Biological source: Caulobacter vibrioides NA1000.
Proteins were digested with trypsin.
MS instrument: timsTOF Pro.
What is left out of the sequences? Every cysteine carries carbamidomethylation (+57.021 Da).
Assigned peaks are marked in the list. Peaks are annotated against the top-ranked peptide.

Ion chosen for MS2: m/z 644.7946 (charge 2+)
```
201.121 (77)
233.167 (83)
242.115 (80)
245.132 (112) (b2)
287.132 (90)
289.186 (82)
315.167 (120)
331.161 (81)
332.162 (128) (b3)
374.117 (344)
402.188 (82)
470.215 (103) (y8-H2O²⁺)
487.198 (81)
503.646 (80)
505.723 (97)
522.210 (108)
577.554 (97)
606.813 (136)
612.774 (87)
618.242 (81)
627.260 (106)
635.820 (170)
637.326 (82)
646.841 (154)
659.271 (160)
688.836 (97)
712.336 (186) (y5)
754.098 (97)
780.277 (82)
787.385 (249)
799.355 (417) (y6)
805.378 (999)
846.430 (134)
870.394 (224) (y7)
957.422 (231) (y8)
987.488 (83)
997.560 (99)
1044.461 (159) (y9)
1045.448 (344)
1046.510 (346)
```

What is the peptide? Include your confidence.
{"MLSSASGMWYR": "99%"}